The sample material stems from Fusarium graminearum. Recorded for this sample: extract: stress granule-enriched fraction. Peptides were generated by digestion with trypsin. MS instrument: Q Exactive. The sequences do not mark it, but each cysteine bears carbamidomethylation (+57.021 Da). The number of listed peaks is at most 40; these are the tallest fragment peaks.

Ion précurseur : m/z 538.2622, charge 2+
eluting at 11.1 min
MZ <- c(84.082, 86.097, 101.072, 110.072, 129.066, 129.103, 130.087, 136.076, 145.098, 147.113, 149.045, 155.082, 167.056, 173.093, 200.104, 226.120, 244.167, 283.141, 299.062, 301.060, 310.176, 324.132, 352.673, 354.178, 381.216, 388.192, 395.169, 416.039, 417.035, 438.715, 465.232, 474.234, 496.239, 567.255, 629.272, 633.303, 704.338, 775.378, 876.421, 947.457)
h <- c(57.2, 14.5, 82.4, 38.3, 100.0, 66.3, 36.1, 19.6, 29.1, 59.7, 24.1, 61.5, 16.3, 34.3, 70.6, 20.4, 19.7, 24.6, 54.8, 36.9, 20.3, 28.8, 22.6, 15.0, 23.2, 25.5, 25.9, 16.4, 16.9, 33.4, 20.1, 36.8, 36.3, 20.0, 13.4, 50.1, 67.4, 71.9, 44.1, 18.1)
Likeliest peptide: GAATAAHDAYK
Estimated confidence: almost certain
Lower-ranked matches: none
Modified residues: none; Molecular formula: C46H70N14O16; Monoisotopic mass: 1074.5094 Da; Protein match: 14-3-3 domain-containing protein (FUG_LOCUS257635, A0A4E9ECY4)
Matched peaks: 84.082: Imm-K-NH3, 101.072: a2, 110.072: Imm-H, 129.066: b2, 129.103: y1-H2O, 130.087: y1-NH3, 136.076: Imm-Y, 145.098: internal AT-CO, 147.113: y1, 155.082: internal AT-H2O, 173.093: internal AT, 200.104: b3, 283.141: b4-H2O, 310.176: y2, 324.132: internal AHD, 352.673: y6²⁺, 354.178: b5-H2O, 381.216: y3, 388.192: y7²⁺, 395.169: internal AAHD, 438.715: y8²⁺, 465.232: y9-H2O²⁺, 474.234: y9²⁺, 496.239: y4, 633.303: y5, 704.338: y6, 775.378: y7, 876.421: y8, 947.457: y9